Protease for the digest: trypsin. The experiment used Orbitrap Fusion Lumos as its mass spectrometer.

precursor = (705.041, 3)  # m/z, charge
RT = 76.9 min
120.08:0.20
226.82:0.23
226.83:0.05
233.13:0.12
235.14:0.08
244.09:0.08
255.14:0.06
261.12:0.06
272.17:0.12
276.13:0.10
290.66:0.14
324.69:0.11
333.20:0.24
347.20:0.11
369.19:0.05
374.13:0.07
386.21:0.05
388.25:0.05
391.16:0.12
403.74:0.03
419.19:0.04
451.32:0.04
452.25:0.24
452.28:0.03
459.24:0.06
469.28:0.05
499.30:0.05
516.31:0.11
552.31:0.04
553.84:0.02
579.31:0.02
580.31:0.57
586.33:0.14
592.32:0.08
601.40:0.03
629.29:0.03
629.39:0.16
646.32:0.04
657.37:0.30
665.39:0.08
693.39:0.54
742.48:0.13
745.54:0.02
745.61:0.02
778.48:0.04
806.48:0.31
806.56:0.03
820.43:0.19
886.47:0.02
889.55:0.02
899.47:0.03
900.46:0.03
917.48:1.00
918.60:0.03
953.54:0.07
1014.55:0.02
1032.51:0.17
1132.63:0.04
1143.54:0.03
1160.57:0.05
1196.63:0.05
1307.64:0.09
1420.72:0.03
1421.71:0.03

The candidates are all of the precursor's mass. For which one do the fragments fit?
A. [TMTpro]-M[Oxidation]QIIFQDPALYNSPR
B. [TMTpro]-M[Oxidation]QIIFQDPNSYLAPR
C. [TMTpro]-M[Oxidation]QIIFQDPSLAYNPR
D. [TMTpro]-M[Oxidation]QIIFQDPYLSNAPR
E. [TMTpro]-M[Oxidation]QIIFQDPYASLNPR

E; [TMTpro]-M[Oxidation]QIIFQDPYASLNPR. Matched b and y ions by option: 14 for A, 14 for B, 15 for C, 15 for D and 18 for E.

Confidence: near certain, 99%
Explained peaks: immonium F at 120.08, internal PY-CO at 233.13, internal QD at 244.09, y2-NH3 at 255.14, internal PY at 261.12, y2 at 272.17, internal FQ at 276.13, y3-NH3 at 369.19, y3 at 386.21, internal FQD at 391.16, internal PYAS at 419.19, b1 at 452.25, y8²⁺ at 459.24, y4 at 499.30, b2-CH4SO at 516.31, a2 at 552.31, b2 at 580.31, y5 at 586.33, b3-CH4SO at 629.39, internal PYASLN at 646.32, y6 at 657.37, a3 at 665.39, b3 at 693.39, b4-CH4SO at 742.48, a4 at 778.48, b4 at 806.48, y7 at 820.43, y8-H2O at 899.47, y8-NH3 at 900.46, y8 at 917.48, b5 at 953.54, y9 at 1032.51, b7-CH4SO at 1132.63, y10-NH3 at 1143.54, y10 at 1160.57, b7 at 1196.63, y11 at 1307.64, y12 at 1420.72, y12 iso1 at 1421.71